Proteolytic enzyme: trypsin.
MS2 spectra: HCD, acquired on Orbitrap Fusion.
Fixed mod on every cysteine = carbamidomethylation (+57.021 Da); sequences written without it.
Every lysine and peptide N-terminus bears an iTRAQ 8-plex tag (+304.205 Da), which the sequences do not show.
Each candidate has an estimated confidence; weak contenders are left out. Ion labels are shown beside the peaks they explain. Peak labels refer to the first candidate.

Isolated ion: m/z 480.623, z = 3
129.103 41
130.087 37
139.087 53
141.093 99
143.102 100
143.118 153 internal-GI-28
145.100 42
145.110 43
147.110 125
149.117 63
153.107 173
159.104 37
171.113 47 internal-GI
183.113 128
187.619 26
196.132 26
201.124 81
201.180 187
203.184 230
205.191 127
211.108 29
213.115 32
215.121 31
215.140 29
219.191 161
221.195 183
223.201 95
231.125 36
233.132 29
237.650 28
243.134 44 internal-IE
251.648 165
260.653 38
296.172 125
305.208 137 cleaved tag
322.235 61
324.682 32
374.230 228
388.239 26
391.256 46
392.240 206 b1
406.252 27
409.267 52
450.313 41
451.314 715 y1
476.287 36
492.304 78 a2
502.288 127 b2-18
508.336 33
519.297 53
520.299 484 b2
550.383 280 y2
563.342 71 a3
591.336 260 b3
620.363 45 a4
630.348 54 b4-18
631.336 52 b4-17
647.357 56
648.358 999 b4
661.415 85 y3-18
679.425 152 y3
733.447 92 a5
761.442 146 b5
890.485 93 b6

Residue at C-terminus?
Lysine (K).

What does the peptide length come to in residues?
Peptide length = 8 residues.

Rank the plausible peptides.
- SQAGIEVK (confident)

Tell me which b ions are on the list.
b1, b2, b3, b4, b5 and b6.